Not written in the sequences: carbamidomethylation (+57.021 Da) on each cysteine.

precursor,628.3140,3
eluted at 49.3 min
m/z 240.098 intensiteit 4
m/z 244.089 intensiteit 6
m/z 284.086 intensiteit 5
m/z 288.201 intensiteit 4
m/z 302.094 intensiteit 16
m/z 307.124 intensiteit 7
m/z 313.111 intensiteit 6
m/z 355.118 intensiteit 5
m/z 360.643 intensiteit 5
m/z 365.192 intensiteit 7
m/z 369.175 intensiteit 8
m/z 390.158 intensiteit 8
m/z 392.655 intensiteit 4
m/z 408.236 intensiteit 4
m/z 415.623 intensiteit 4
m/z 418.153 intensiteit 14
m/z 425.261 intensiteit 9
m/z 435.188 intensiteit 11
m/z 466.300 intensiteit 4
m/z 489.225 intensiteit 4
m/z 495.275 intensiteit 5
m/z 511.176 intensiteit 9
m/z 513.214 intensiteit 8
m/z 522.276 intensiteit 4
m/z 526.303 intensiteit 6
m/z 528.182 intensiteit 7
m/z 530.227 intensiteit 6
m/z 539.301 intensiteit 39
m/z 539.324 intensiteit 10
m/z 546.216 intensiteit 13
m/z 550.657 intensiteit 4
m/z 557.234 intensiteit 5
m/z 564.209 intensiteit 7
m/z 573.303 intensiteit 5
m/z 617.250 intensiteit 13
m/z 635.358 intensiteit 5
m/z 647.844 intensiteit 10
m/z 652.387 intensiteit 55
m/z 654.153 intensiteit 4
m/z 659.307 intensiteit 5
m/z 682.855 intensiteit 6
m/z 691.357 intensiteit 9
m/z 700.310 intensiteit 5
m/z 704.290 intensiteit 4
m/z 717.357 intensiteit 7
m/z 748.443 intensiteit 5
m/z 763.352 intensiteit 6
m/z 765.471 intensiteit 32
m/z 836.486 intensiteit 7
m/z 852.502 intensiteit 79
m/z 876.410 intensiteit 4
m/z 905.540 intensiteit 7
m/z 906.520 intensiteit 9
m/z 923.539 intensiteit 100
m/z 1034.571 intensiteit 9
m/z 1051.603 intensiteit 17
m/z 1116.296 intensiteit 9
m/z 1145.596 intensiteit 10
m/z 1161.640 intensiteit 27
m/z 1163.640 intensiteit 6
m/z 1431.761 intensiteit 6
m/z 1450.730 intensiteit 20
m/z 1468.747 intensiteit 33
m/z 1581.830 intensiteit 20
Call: GDEISSDQQASLLNHIR, probability 0.80; GDELSSDQQASLLNHIR, probability 0.20
What each peak is, assuming the first: b3-18 at 284.086, y2 at 288.201, b3 at 302.094, LNH internal at 365.192, y3-17 at 408.236, SSDQ internal at 418.153, y3 at 425.261, y4-17 at 522.276, y9(2+) at 526.303, y4 at 539.301, y5-17 at 635.358, y11(2+) at 647.844, y5 at 652.387, y12(2+) at 691.357, y6-17 at 748.443, y6 at 765.471, y7 at 852.502, y8-17 at 906.520, y8 at 923.539, y9-17 at 1034.571, y9 at 1051.603, y10-18 at 1161.640, y13-18 at 1450.730, y13 at 1468.747, y14 at 1581.830

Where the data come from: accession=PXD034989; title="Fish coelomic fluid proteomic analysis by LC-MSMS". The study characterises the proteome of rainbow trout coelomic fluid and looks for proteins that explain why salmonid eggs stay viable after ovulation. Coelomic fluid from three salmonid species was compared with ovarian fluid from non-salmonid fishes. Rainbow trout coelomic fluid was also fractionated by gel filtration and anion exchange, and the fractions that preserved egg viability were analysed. The enzyme used for digestion was trypsin. The data come from timsTOF Pro.